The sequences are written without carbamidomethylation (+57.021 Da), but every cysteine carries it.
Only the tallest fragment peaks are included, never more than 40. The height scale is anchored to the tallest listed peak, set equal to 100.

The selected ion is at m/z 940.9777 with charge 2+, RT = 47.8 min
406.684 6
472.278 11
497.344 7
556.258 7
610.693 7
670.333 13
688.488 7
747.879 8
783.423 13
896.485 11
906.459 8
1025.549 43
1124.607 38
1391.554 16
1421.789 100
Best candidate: TDQDPSLVELLFQYGR (90%)
PTMs: none
Elemental formula: C84H129N21O28
Mass error: +4.9 ppm
Matched intensity: 74%
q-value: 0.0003
Neutral mass: 1879.941 Da
Peaks accounted for:
406.684 6 none
472.278 11 none
497.344 7 none
556.258 7 none
610.693 7 none
670.333 13 y5+
688.488 7 none
747.879 8 none
783.423 13 y6+
896.485 11 y7+
906.459 8 none
1025.549 43 y8+
1124.607 38 y9+
1391.554 16 none
1421.789 100 y12+

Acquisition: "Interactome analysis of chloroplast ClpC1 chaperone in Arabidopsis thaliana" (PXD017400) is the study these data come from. Species of origin: Arabidopsis thaliana. The sample: material: rosette leaf, StrepTactin affinity eluate. The protease here was trypsin. Instrument | Q Exactive.